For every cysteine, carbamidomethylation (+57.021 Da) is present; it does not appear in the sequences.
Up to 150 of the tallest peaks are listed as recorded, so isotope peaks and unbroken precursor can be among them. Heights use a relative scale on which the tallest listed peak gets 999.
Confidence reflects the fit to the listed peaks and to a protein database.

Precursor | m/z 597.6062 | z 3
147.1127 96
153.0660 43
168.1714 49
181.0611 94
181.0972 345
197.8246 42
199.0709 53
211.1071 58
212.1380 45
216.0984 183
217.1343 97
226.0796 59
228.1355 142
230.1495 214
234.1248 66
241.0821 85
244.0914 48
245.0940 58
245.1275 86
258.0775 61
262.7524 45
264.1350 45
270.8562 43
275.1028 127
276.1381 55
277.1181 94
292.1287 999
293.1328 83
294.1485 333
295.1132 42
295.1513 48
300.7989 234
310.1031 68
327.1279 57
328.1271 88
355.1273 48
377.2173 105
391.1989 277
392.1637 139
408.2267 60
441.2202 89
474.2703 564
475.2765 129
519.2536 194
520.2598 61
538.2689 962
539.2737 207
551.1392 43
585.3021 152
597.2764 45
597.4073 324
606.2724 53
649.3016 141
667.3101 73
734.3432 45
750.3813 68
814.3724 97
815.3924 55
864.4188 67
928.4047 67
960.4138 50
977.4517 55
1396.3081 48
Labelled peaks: 147.1127 -> y1, 216.0984 -> internal-QS, 217.1343 -> internal-PF-CO, 228.1355 -> internal-QV, 230.1495 -> y2-CH4SO, 244.0914 -> internal-EN, 245.1275 -> internal-PF, 264.1350 -> a2, 275.1028 -> b2-NH3, 276.1381 -> y2-H2O, 277.1181 -> y2-NH3, 292.1287 -> b2, 293.1328 -> b2 M+1, 294.1485 -> y2, 295.1132 -> internal-FM(ox), 295.1513 -> y2 M+1, 377.2173 -> y3-CH4SO, 391.1989 -> b3, 392.1637 -> internal-PFM(ox), 441.2202 -> y3, 474.2703 -> y4-CH4SO, 475.2765 -> y4-CH4SO M+1, 519.2536 -> b4, 520.2598 -> y4-H2O, 538.2689 -> y4, 539.2737 -> y4 M+1, 649.3016 -> y5-H2O, 667.3101 -> y5, 734.3432 -> b6, 750.3813 -> y6-CH4SO, 814.3724 -> y6, 864.4188 -> y7-CH4SO, 928.4047 -> y7, 960.4138 -> b8-NH3, 977.4517 -> b8
Call: YQVQSQENFEPFM(ox)K
Est. probability: 99%
Other contenders: none in contention
Mods: oxidation on M13 | Elemental formula: C80H115N19O26S | Monoisotopic mass: 1789.7981 Da | Matched intensity: 72% | From protein: Fatty acid-binding protein, liver (Fabp1, P02692) | Observed mass: 1789.797 Da | Order taken from the database: Y1-Q2, S5-Q6

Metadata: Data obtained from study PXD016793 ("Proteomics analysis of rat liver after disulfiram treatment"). The material is from Rattus norvegicus. The sample: strain: Sprague-Dawley; material: liver; treatment: none (standard diet alone); dose: 0 mg/kg body weight; medium: standard diet; time: 12 weeks. The proteins had been digested by trypsin. Spectra from Q Exactive, fragmentation method HCD.